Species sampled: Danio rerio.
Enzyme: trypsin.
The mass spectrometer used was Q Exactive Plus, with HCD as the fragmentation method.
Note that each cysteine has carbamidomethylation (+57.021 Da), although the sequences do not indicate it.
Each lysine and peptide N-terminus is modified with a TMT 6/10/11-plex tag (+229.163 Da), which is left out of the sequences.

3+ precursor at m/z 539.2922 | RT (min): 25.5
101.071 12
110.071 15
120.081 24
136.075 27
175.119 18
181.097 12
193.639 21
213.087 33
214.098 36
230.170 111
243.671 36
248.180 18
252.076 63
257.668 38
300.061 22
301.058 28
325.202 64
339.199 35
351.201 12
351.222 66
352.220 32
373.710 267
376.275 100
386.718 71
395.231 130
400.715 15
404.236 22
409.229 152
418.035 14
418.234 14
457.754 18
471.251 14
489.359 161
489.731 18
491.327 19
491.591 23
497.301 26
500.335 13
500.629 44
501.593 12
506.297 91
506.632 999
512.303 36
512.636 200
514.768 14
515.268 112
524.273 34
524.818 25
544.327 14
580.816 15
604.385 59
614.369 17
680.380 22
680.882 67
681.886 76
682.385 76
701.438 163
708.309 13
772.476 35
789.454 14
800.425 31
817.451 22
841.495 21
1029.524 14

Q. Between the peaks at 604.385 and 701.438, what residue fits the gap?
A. The gap equals 97.053 and corresponds to proline (P), which has a residue mass of 97.053.

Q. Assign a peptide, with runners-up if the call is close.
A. RQYS[+79.9663]APDLK (99%)

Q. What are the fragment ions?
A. imm(Q) = 101.071, imm(Y) = 136.075, b(1)^2 = 193.639, int. PD = 213.087, tag ion = 230.170, b(2)^2 = 257.668, b(3)^2 = 339.199, y(4)^2 = 351.222, b(4)-H3PO4^2 = 373.710, y(1) = 376.275, b(5)-H3PO4^2 = 409.229, b(6)-H3PO4^2 = 457.754, y(2) = 489.359, b(2)-NH3 = 497.301, p-H3PO4^3 = 506.632, b(7)-H3PO4^2 = 515.268, y(3) = 604.385, y(4) = 701.438, y(5) = 772.476, b(5)-H3PO4 = 817.451, y(6)-H3PO4 = 841.495, b(7)-H3PO4 = 1029.524

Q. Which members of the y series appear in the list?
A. y1, y2, y3, y4 and y5.

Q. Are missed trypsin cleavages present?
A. The missed-cleavage count is 1, with no cut after R1.

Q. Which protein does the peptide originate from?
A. Kinesin-like protein KIF1C (si:ch73-375g18.1, A0AC58IMS7), residues 1160 to 1168.

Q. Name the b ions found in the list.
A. b1, b2 and b3.